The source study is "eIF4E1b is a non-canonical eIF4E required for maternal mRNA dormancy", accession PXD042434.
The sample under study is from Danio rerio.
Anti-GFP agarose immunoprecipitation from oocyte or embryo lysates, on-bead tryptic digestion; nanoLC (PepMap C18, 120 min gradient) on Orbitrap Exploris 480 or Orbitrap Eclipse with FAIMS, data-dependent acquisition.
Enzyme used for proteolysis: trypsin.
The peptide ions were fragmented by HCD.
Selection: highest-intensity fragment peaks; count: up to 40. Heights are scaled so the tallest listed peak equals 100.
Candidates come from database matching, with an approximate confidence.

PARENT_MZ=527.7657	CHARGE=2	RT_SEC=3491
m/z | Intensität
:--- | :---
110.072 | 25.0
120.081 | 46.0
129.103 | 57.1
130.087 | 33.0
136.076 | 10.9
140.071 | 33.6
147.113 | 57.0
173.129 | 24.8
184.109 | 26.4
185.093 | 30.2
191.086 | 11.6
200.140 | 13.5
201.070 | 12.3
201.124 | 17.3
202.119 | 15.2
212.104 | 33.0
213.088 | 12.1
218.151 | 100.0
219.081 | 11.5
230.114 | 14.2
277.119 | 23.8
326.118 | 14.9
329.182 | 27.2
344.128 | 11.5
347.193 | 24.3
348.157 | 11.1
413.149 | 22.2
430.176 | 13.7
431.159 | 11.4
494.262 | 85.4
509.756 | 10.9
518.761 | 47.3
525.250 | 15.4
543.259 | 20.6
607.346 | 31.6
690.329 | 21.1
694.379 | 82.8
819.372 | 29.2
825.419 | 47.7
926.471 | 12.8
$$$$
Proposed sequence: QTMSIFEAK 99%
PTMs: none
Elemental formula: C46H75N11O15S
Precursor mass error: +0.3 ppm
Bond coverage: 8 of 8
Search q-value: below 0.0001
Source protein: Epiplakin isoform X1 (eppk1, A0AC58HX54)
Neutral mass: 1053.517 Da
Residues the ladder does not order: none
What each peak is:
147.11	y1
218.15	y2
347.19	y3
494.26	y4
607.35	y5
694.38	y6
825.42	y7
926.47	y8
230.11	b2
129.10	y1-18
130.09	y1-17
200.14	y2-18
201.12	y2-17
329.18	y3-18
212.10	b2-18
213.09	b2-17
344.13	b3-17
430.18	b4-18
431.16	b4-17
543.26	b5-18
690.33	b6-18
819.37	b7-18
202.12	a2
518.76	precursor-18^2
191.09	internal-MS-28
201.07	internal-MS-18
219.08	internal-MS
277.12	internal-FE
348.16	internal-FEA
120.08	imm(F)